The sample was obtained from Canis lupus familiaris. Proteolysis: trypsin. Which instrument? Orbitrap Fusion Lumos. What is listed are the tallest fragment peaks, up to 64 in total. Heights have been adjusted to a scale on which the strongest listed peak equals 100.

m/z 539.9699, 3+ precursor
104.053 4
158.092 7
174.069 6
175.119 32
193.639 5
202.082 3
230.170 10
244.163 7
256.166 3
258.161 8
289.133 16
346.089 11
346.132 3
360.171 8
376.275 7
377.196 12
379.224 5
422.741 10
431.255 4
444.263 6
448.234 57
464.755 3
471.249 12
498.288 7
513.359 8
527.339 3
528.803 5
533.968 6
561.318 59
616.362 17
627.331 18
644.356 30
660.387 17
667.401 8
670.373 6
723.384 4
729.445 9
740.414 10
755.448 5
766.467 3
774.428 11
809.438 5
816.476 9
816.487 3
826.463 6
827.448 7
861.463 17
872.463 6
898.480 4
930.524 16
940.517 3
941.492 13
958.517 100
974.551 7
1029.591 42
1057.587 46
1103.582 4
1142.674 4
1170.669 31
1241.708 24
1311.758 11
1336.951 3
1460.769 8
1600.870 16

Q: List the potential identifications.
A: [TMT6plex]-REELSNVLAAMR - confident

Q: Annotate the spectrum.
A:
- imm(M), 104.053
- y1-NH3, 158.092
- y1, 175.119
- b1²⁺, 193.639
- int. SN, 202.082
- intact tag, 230.170
- int. LAA, 256.166
- b2²⁺, 258.161
- y2-NH3, 289.133
- y3-NH3, 360.171
- y3, 377.196
- b4²⁺, 379.224
- b5²⁺, 422.741
- y4, 448.234
- b6-NH3²⁺, 471.249
- b2-NH3, 498.288
- precursor-H2O³⁺, 533.968
- y5, 561.318
- a3, 616.362
- b3-NH3, 627.331
- b3, 644.356
- y6, 660.387
- b4-NH3, 740.414
- y7, 774.428
- b5-H2O, 826.463
- b5-NH3, 827.448
- y8, 861.463
- a6, 930.524
- b6-NH3, 941.492
- b6, 958.517
- y9, 974.551
- a7, 1029.591
- b7, 1057.587
- y10, 1103.582
- a8, 1142.674
- b8, 1170.669
- b9, 1241.708

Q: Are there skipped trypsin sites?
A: Total missed: 1 (after R1).

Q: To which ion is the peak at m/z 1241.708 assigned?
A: The ion at m/z 1241.708 is b9, corresponding to the first 9 residues (REELSNVLA), charge 1+.

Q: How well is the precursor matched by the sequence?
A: Computed m/z 539.9696, giving +0.5 ppm error.